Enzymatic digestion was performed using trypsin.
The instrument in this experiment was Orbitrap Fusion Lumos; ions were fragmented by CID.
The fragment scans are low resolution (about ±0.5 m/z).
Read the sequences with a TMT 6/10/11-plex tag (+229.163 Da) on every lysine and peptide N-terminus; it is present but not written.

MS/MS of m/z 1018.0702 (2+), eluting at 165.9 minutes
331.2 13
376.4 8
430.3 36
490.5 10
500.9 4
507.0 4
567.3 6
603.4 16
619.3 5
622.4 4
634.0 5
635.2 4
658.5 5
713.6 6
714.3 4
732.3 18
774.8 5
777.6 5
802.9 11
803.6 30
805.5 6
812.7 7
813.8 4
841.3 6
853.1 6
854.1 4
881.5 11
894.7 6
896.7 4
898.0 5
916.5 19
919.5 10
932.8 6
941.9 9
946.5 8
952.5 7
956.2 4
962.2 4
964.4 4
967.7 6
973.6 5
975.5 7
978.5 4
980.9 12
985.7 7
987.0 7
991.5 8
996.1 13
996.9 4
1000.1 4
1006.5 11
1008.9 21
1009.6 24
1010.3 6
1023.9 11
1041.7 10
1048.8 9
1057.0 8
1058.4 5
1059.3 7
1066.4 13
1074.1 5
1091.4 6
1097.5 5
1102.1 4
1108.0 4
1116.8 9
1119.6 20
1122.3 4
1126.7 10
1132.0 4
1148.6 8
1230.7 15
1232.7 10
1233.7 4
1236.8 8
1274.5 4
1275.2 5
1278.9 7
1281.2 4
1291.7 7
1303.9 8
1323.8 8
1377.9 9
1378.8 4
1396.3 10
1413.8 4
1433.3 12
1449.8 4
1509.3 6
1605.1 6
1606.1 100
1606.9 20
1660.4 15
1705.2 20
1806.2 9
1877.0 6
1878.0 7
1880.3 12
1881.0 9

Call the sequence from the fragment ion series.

Precursor m/z 1018.0702 at 2+ works out to 2034.126 Da neutral mass.

For the y series, read from the C-terminus and start from water plus a proton (19.018):
y1 376.4: +357.4 = K(+229.16)
y2 490.5: +114.1 = N
y3 603.4: +112.9 = L/I
y4 732.3: +128.9 = E
y5 803.6: +71.3 = A
y6 916.5: +112.9 = L/I
y8 1116.8: +200.3 = tentatively A + E, or C + P, or L/I + S, or T + V, order unknown
y9 1230.7: +113.9 = N
y10 1377.9: +147.2 = F
y12 1606.1: +228.2 = tentatively D + L/I, or E + V, or M + P, or N + N, order unknown
y13 1705.2: +99.1 = V
Remaining mass between the last y ion and MH+: 329.9 = T with the terminal +229.16

Take a proton (1.007) as the start and read the b series from the N-terminus:
b1 331.2: +330.2 = T with the terminal +229.16
b2 430.3: +99.1 = V
b4 658.5: +228.2 = tentatively D + L/I, or E + V, or M + P, or N + N, order unknown
b5 805.5: +147.0 = F
b6 919.5: +114.0 = N
b8 1119.6: +200.1 = tentatively A + E, or C + P, or L/I + S, or T + V, order unknown
b9 1232.7: +113.1 = L/I
b10 1303.9: +71.2 = A

Together the steps give TV<gap 228.2>FN<gap 200.1>LAELNK, with each open stretch written as its mass. Mass does not tell L from I, so L stands for either.

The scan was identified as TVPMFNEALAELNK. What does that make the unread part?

228.2: PM, 228.093 by calculation
200.1: EA, 200.080 by calculation
Peptide mass: 2034.123 Da (calculated).

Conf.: secure, 99%
Assignments: y1 = 376.4 | y2 = 490.5 | y3 = 603.4 | y4 = 732.3 | y5 = 803.6 | y6 = 916.5 | y8 = 1116.8 | y9 = 1230.7 | y10 = 1377.9 | y12 = 1606.1 | y13 = 1705.2 | y13^2 = 853.1 | b1 = 331.2 | b2 = 430.3 | b4 = 658.5 | b5 = 805.5 | b6 = 919.5 | b8 = 1119.6 | b9 = 1232.7 | b10 = 1303.9 | a5 = 777.6 | p-18^2 = 1008.9 | b9 iso1 = 1233.7 | y10 iso1 = 1378.8 | y12 iso1 = 1606.9